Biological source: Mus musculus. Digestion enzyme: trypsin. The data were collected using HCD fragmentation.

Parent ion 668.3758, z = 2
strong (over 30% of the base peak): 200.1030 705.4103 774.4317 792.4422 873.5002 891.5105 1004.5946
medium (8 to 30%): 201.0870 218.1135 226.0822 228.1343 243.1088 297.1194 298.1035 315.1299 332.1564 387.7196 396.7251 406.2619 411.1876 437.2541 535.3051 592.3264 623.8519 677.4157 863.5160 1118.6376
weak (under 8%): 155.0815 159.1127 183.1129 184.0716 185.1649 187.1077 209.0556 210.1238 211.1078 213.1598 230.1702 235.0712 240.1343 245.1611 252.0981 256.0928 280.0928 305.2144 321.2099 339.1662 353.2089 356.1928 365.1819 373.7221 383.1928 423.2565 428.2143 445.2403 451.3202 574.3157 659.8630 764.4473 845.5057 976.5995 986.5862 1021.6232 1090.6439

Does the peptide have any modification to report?
Yep: a TMTpro tag on the N-terminus.

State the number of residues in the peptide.
Number of residues: 10.

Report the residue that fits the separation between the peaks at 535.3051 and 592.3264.
Between the peaks lies a gap of 57.0213, matching glycine (G), for which the residue mass is 57.0215.

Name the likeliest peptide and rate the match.
#1 [+304.2071]-TEGLSVLNQA, 0.99

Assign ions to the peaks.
{"b5": 792.4422, "b5-H2O": 774.4317, "b6": 891.5105, "b6-H2O": 873.5002, "b7": 1004.5946, "b4": 705.4103, "y2-H2O": 200.1030, "NQ internal": 243.1088, "b3": 592.3264, "b8": 1118.6376, "y2-NH3": 201.0870, "a6": 863.5160, "y2": 218.1135, "b2": 535.3051, "a4": 677.4157, "LN internal": 228.1343, "y3": 332.1564, "y3-NH3": 315.1299, "b1": 406.2619, "LNQ internal": 356.1928, "a5": 764.4473, "a7": 976.5995, "precursor-NH3(2+)": 659.8630, "SV-CO internal": 159.1127, "y4-NH3": 428.2143, "a8": 1090.6439, "VL-CO internal": 185.1649, "SV internal": 187.1077, "VL internal": 213.1598, "b3-H2O": 574.3157, "y4": 445.2403, "cleaved tag": 305.2144, "b7-H2O": 986.5862}

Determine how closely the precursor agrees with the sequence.
Against the calculated m/z of 668.3756, the error is +0.3 ppm.

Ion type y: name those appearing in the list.
y2, y3 and y4.